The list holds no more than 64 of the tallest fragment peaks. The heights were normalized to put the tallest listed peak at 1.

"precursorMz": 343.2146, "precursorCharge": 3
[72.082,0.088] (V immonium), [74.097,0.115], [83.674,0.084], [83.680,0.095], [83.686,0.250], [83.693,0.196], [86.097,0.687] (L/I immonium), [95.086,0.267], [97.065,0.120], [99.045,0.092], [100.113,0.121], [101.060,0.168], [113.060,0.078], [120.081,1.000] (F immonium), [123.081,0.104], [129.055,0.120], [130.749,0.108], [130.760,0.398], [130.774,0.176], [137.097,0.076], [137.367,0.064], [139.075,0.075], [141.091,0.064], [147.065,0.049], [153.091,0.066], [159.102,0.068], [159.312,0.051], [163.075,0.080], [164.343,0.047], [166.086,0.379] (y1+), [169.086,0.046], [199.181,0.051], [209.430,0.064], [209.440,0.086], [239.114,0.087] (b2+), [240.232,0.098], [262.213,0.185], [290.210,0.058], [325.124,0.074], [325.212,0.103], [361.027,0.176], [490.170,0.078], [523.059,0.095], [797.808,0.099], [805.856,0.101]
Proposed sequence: THGKLVILF
Match probability: 0.75
Other contenders: none
Precursor neutral mass: 1026.622 Da

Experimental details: Species: Homo sapiens. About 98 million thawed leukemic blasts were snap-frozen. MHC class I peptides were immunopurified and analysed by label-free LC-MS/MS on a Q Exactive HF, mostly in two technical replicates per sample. Recorded for this sample: material: leukemic blasts; clinical group: acute myeloid leukemia; extract: MHC class I peptides. No digest: the peptides were measured without adding a protease. Measured on Q Exactive HF.